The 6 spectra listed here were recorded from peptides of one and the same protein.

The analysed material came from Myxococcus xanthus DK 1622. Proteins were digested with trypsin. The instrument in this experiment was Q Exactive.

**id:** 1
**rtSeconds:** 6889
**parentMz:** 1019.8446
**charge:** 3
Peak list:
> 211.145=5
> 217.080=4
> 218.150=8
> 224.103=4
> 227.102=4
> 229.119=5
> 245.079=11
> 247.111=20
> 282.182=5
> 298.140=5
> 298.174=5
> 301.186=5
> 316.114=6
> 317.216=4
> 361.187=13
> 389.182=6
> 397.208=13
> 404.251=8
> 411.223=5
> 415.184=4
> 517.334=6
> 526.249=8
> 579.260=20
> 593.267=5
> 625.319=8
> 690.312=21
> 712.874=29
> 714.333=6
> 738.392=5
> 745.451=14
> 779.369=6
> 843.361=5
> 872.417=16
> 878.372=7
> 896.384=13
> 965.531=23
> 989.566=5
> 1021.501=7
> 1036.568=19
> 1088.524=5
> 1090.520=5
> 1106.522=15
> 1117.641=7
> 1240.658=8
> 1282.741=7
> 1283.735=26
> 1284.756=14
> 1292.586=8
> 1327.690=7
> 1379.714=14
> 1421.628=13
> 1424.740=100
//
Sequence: FSGVGMSETPIADEVLPSGFAGYVELSVAK, 99%
Explained peaks: 218.150: y2 | 317.216: y3 | 404.251: y4 | 517.334: y5 | 745.451: y7 | 965.531: y9 | 1036.568: y10 | 1240.658: y12 | 1327.690: y13 | 1424.740: y14 | 712.874: y14^2 | 579.260: b6 | 896.384: b9 | 1106.522: b11 | 1292.586: b13 | 1421.628: b14 | 878.372: b9-H2O | 211.145: internal PI | 217.080: internal SE | 229.119: internal EV | 245.079: internal DE | 282.182: internal PIA | 298.174: internal LPS | 316.114: internal ADE | 389.182: internal PSGF | 397.208: internal PIAD | 415.184: internal SETP | 526.249: internal PIADE | 625.319: internal PIADEV

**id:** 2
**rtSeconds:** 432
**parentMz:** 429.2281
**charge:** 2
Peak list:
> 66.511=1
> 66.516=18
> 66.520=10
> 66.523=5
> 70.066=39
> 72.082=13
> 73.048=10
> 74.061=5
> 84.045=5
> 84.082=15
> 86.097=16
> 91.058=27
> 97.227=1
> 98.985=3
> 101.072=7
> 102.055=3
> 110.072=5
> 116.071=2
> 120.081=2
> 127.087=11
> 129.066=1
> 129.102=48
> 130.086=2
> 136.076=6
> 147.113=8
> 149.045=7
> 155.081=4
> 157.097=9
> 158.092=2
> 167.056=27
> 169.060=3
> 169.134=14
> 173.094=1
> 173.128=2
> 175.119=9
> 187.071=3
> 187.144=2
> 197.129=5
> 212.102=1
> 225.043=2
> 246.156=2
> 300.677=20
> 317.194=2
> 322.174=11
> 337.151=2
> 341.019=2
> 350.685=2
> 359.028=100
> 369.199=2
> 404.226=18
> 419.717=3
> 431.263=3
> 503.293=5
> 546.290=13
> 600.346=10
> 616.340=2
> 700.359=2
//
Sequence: EGAPVSAAR, 99%
Explained peaks: 175.119: y1 | 246.156: y2 | 317.194: y3 | 404.226: y4 | 503.293: y5 | 600.346: y6 | 300.677: y6^2 | 187.071: b2 | 158.092: y1-NH3 | 169.060: b2-H2O | 337.151: b4-H2O | 102.055: a1 | 70.066: immonium P | 72.082: immonium V | 84.045: immonium E-H2O

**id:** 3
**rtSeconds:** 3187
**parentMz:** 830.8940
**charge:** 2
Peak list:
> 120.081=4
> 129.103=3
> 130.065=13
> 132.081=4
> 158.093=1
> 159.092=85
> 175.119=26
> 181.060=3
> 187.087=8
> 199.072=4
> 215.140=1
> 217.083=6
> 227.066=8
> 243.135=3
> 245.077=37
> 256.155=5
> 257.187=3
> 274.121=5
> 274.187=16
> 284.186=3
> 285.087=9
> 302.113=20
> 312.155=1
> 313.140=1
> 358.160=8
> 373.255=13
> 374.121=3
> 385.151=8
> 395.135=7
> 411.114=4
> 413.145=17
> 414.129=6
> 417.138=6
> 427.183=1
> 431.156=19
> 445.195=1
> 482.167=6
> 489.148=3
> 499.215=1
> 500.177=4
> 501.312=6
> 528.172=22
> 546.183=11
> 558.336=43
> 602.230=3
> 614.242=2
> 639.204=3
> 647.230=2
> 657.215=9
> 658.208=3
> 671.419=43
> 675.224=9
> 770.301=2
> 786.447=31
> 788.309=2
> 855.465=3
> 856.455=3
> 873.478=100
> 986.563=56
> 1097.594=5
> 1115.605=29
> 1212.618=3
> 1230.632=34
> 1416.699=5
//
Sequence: EDWDELSDLGQVVR, 99%
Explained peaks: 175.119: y1 | 274.187: y2 | 373.255: y3 | 501.312: y4 | 558.336: y5 | 671.419: y6 | 786.447: y7 | 873.478: y8 | 986.563: y9 | 1115.605: y10 | 1230.632: y11 | 1416.699: y12 | 245.077: b2 | 431.156: b3 | 546.183: b4 | 675.224: b5 | 788.309: b6 | 158.093: y1-NH3 | 855.465: y8-H2O | 856.455: y8-NH3 | 1097.594: y10-H2O | 1212.618: y11-H2O | 227.066: b2-H2O | 413.145: b3-H2O | 528.172: b4-H2O | 657.215: b5-H2O | 770.301: b6-H2O | 217.083: a2 | 647.230: a5 | 215.140: internal EL-CO | 243.135: internal EL | 274.121: internal DW-CO | 302.113: internal DW | 358.160: internal DEL | 417.138: internal DWD | 445.195: internal DELS | 159.092: immonium W

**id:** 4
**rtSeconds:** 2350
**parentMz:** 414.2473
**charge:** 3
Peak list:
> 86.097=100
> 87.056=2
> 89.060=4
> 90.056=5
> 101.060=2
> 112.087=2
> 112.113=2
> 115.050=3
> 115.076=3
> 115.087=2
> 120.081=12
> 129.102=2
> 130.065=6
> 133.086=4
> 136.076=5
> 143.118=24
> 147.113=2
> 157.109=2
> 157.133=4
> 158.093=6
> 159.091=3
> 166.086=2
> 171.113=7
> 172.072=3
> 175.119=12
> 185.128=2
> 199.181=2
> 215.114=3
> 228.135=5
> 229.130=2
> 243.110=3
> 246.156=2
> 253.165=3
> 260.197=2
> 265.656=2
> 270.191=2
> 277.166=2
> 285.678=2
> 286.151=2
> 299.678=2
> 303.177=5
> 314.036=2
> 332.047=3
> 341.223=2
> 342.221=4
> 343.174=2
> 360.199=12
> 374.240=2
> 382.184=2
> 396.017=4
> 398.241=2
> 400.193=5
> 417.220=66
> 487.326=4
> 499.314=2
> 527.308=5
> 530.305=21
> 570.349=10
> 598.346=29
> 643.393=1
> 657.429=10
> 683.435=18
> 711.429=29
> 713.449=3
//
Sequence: LRAWALLGGGAR, 99%
Explained peaks: 175.119: y1 | 246.156: y2 | 303.177: y3 | 360.199: y4 | 417.220: y5 | 530.305: y6 | 265.656: y6^2 | 643.393: y7 | 270.191: b2 | 527.308: b4 | 598.346: b5 | 299.678: b5^2 | 711.429: b6 | 157.109: y1-H2O | 158.093: y1-NH3 | 229.130: y2-NH3 | 286.151: y3-NH3 | 343.174: y4-NH3 | 400.193: y5-NH3 | 253.165: b2-NH3 | 499.314: a4 | 570.349: a5 | 683.435: a6 | 87.056: internal GG-CO | 115.050: internal GG | 143.118: internal LG-CO | 157.133: internal AL-CO | 171.113: internal LG | 172.072: internal GGG | 185.128: internal AL | 228.135: internal LGG | 243.110: internal GGGA | 86.097: immonium L/I | 112.087: immonium R-NH3 | 159.091: immonium W

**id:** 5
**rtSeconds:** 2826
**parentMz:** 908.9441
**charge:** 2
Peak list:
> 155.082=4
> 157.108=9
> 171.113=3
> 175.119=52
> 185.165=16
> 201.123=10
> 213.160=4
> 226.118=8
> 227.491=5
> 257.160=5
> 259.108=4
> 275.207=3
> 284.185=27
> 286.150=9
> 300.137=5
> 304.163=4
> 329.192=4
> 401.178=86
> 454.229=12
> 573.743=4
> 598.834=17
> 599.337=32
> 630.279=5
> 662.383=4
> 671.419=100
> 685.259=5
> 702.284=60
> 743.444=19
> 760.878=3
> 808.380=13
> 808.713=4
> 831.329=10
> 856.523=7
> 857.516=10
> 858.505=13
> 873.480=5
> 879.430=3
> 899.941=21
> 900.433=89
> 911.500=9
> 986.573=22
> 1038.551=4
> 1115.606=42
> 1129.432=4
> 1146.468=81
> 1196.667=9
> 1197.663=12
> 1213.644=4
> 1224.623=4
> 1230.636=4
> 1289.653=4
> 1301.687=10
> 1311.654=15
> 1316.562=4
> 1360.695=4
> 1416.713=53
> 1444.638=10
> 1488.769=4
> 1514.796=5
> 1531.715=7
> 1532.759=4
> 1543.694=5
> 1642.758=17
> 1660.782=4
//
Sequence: REDWDELSDLGQVVR, 99%
Explained peaks: 175.119: y1 | 671.419: y6 | 873.480: y8 | 986.573: y9 | 1115.606: y10 | 1230.636: y11 | 1416.713: y12 | 1531.715: y13 | 1660.782: y14 | 286.150: b2 | 401.178: b3 | 702.284: b5 | 831.329: b6 | 1146.468: b9 | 573.743: b9^2 | 630.279: b10^2 | 1316.562: b11 | 1444.638: b12 | 1543.694: b13 | 1642.758: b14 | 157.108: y1-H2O | 257.160: y2-NH3 | 685.259: b5-NH3 | 1129.432: b9-NH3 | 899.941: p-H2O^2 | 900.433: p-NH3^2 | 171.113: internal LG | 201.123: internal LS

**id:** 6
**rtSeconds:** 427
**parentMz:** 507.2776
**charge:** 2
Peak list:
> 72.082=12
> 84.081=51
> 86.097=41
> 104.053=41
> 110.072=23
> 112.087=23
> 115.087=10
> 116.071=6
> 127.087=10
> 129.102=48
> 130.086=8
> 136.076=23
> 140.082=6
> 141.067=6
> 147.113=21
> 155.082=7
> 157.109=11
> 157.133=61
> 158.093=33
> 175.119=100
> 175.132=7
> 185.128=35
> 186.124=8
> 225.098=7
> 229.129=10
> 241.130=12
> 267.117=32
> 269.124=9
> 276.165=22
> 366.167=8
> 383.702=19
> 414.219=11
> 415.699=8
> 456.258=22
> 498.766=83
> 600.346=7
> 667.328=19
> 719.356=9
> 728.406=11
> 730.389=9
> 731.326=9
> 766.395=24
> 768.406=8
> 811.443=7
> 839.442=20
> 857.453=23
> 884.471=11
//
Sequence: REGAPVSAAR, 99%
Explained peaks: 175.119: y1 | 600.346: y6 | 728.406: y8 | 857.453: y9 | 768.406: b8 | 839.442: b9 | 157.109: y1-H2O | 158.093: y1-NH3 | 229.129: y2-NH3 | 269.124: b2-NH3 | 811.443: a9 | 498.766: p-NH3^2 | 72.082: immonium V | 112.087: immonium R-NH3

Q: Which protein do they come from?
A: Uncharacterized protein (MXAN_6751, Q1CXK5).

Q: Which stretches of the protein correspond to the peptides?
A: REGAPVSAAR (37-46), EGAPVSAAR (38-46), REDWDELSDLGQVVR (132-146), EDWDELSDLGQVVR (133-146), LRAWALLGGGAR (274-285), FSGVGMSETPIADEVLPSGFAGYVELSVAK (339-368).

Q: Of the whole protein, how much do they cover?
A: They cover 67 of 470 residues (14%).